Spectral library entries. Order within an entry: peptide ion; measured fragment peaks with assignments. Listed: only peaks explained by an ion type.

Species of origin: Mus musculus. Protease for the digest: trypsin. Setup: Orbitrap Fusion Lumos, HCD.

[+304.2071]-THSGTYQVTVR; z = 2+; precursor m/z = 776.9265
110.07 12 imm(H)
158.09 17 y1-NH3
173.13 13 internal VT-CO
175.12 73 y1
201.12 8 internal VT
274.19 10 y2
305.21 25 whole tag
358.21 12 y3-NH3
375.24 23 y3
378.27 13 a1
385.71 14 b5-H2O++
394.72 17 b5++
406.26 60 b1
462.25 27 y8++
515.33 17 a2
531.27 19 b7-H2O++
540.28 90 b7++
543.32 35 b2
589.81 16 b8++
602.36 23 y5
630.35 19 b3
631.33 50 b9-H2O++
687.38 13 b4
765.42 16 y6
767.92 36 p-H2O++
788.42 13 b5
866.48 12 y7
923.50 65 y8
951.48 12 b6
1010.53 81 y9
1079.55 32 b7
1147.59 100 y10
1178.61 13 b8
1261.65 10 b9-H2O
Conf.: 99%

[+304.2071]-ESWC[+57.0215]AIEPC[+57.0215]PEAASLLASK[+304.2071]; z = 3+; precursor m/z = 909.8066
227.10 18 internal EP
230.10 19 internal PC[+57.0215]-CO
258.09 32 internal PC[+57.0215]
298.14 14 internal PEA
305.21 12 whole tag
369.12 11 internal EPC[+57.0215]-H2O
369.18 11 internal PEAA
387.13 13 internal EPC[+57.0215]
434.26 21 b1
451.32 79 y1
484.19 18 internal EPC[+57.0215]P
538.35 55 y2
555.23 9 internal PC[+57.0215]PEA
609.39 61 y3
707.37 13 b3
722.48 41 y4
867.40 22 b4
922.59 15 y6
938.44 58 b5
1011.03 13 y16++
1051.52 53 b6
1180.56 100 b7
1290.75 10 y10
1437.64 13 b9
Conf.: 99%

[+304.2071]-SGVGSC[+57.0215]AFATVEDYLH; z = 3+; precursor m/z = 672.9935
110.07 28 imm(H)
120.08 100 imm(F)
136.08 18 imm(Y)
156.08 86 y1
269.16 34 y2
305.21 25 whole tag
344.14 14 internal VED
392.25 12 b1
432.22 17 y3
449.27 57 b2
520.34 17 a3
548.33 71 b3
605.36 60 b4
676.29 29 y5
692.39 31 b5
775.36 13 y6
852.42 30 b6
876.41 13 y7
895.47 15 a7
923.46 67 b7
947.45 17 y8
Conf.: 99%

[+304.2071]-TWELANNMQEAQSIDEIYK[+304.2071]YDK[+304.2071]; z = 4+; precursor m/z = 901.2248
136.08 28 imm(Y)
229.09 11 internal NN
258.11 11 internal QE
305.21 18 whole tag
389.15 8 internal MQE
406.26 13 b1
451.32 100 y1
566.35 12 y2
581.36 21 y4++
592.34 12 b2
662.89 24 y5++
719.44 11 y6++
721.38 80 b3
729.41 25 y3
775.45 6 y7-NH3++
783.96 12 y7++
834.47 52 b4
841.47 20 y8++
905.51 48 b5
941.52 23 y10++
997.04 9 y11-NH3++
1005.56 7 y11++
1019.54 19 b6
1041.07 12 y12++
1105.60 7 y13++
1133.60 20 b7
1247.61 6 b8-NH3
1264.63 13 b8
Conf.: 99%